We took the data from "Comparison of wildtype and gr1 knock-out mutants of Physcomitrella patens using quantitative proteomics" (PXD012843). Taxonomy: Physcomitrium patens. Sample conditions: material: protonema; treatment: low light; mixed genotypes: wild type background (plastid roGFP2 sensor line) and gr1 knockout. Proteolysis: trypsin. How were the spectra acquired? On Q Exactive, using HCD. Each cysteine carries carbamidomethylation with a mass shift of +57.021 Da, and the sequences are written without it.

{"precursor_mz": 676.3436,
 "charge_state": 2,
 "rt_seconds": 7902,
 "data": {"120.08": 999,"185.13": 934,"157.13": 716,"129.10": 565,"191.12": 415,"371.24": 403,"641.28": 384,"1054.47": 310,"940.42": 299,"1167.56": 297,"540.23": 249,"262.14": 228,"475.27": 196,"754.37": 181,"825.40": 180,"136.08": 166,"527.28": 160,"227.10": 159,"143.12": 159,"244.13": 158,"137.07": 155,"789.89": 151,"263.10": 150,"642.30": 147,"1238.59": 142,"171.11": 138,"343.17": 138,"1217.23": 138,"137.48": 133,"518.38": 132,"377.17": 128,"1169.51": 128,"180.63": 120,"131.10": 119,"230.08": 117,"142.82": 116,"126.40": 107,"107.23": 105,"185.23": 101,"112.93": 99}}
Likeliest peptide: LALNDALTYDKD
Chance of being right: 0.99
Alternatives: none found
Elemental formula: C59H94N14O22
Error: +4.4 ppm
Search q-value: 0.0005
Measured neutral mass: 1350.673 Da
Cleavage: one end was not made by the enzyme
Order taken from the database: K11-D12
What each peak is: 262.14 y2; 377.17 y3; 540.23 y4; 641.28 y5; 754.37 y6; 825.40 y7; 940.42 y8; 1054.47 y9; 1167.56 y10; 1238.59 y11; 185.13 b2; 527.28 b5; 244.13 y2-H2O; 157.13 a2; 230.08 internal-ND; 136.08 immonium Y